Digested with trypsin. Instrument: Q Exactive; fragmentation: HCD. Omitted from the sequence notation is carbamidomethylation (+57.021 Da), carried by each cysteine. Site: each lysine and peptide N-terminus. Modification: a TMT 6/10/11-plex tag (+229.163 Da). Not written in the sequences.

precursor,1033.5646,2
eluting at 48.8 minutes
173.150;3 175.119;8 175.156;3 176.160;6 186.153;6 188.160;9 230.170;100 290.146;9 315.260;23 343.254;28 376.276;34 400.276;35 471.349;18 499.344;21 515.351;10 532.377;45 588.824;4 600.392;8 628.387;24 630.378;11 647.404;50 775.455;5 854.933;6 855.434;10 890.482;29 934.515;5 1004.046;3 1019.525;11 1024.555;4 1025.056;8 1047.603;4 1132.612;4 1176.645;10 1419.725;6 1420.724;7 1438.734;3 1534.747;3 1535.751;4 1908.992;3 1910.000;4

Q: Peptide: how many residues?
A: It has 14 residues.

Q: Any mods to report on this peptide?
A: No, there is none to report.

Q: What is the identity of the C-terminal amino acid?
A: K = lysine.

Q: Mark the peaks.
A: [(230.170, "tag ion"), (315.260, "a(1)"), (343.254, "b(1)"), (376.276, "y(1)"), (400.276, "b(2)"), (471.349, "a(3)"), (499.344, "b(3)"), (515.351, "y(2)-NH3"), (532.377, "y(2)"), (588.824, "y(8)++"), (600.392, "a(4)"), (628.387, "b(4)"), (630.378, "y(3)-NH3"), (647.404, "y(3)"), (775.455, "b(5)"), (890.482, "b(6)"), (934.515, "y(6)"), (1019.525, "b(7)"), (1024.555, "prec-H2O++"), (1025.056, "prec-NH3++"), (1047.603, "y(7)"), (1132.612, "b(8)"), (1176.645, "y(8)"), (1419.725, "b(11)"), (1420.724, "y(10)-H2O"), (1438.734, "y(10)"), (1534.747, "b(12)"), (1535.751, "b(12) isotope")]

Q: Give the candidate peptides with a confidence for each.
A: LGVEFDEITADDRK
Certainty: 0.99

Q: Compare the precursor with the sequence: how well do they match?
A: Using the theoretical m/z of 1033.5621, one obtains an error of +2.4 ppm.

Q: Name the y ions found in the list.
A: y1, y2, y3, y6, y7, y8 and y10.